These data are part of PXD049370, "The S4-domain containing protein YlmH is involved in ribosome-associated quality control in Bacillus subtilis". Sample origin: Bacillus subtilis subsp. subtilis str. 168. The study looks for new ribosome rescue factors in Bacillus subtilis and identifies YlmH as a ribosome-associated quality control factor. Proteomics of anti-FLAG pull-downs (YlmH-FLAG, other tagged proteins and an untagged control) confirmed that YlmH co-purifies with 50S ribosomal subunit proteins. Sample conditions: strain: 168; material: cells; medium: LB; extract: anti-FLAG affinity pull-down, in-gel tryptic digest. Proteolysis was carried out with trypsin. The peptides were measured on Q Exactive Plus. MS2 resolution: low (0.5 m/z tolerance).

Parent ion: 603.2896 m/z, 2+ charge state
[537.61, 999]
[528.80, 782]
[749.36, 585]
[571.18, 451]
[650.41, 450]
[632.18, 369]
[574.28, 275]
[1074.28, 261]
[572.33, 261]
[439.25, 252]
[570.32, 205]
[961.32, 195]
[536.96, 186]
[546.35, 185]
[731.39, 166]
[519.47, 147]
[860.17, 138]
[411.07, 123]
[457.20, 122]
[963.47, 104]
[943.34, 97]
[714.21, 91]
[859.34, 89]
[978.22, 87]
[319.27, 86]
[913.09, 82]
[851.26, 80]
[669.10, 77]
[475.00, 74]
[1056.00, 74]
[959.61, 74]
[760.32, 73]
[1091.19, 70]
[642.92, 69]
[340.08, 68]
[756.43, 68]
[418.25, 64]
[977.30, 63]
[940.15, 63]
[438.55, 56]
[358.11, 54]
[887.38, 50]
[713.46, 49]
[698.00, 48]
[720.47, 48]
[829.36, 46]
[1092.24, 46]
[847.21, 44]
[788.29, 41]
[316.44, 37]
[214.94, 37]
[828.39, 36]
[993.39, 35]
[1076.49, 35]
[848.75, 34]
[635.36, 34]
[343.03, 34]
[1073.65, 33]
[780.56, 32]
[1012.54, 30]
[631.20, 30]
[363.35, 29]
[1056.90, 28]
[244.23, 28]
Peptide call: MNAEGEVETIL
Estimated confidence: strong
Formula: C50H84N12O20S
Calculated mass: 1204.5646 Da
Precursor mass error: +0.1 ppm
Intensity explained: 21%
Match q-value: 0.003
From protein: Ribonuclease R (rnr, O32231)
Taxon: Bacillus subtilis
Precursor neutral mass: 1204.565 Da
Termini: one end was not made by the enzyme
Residues whose order the peaks leave open: M1-E4, G5-E6
Marked peaks: a4 418.25, y4-H2O 457.20, y5 574.28, b6 632.18, b7-NH3 714.21, b7 731.39, y7 760.32, b8 860.17, b9-H2O 943.34, b9 961.32, b10 or y10 1074.28